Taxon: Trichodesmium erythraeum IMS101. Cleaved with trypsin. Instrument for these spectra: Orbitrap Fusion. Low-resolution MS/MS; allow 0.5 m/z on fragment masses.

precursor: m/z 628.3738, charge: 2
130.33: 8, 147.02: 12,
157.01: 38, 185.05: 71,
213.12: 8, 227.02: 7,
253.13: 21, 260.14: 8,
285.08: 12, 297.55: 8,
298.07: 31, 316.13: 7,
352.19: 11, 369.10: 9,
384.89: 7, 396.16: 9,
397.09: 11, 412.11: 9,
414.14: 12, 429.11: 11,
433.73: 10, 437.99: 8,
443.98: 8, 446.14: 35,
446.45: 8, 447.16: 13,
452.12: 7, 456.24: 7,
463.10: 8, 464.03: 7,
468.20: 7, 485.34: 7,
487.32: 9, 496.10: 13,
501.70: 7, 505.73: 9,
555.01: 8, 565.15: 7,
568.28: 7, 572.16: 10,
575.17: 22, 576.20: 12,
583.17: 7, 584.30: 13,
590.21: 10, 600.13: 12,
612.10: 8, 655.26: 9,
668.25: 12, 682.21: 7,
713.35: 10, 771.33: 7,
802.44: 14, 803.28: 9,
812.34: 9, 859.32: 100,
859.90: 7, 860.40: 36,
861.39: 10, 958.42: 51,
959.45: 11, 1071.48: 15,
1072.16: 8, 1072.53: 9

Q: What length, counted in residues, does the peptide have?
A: The peptide has 11 residues.

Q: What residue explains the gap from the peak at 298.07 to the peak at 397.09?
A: The gap comes to 99.02. The residue that fits is valine (V), residue mass 99.07.

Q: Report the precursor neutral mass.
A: 1254.733 Da, the result of (m/z minus 1.00728) times 2.

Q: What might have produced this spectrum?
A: LALVGNLEWLK
Estimated confidence: 0.99
Not ruled out: none

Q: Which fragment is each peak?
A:
mz,ion
147.02,y1
260.14,y2
446.14,y3
575.17,y4
802.44,y6
859.32,y7
958.42,y8
1071.48,y9
185.05,b2
298.07,b3
397.09,b4
568.28,b6
429.11,y3-NH3
157.01,a2
369.10,a4
803.28,y6 iso1
959.45,y8 iso1

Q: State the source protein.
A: Heavy metal translocating P-type ATPase (Tery_1562, Q115I2), residues 542 to 552.

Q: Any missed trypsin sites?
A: No site was missed.

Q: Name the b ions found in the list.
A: b2, b3, b4 and b6.

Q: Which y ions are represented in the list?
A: y1, y2, y3, y4, y6, y7, y8 and y9.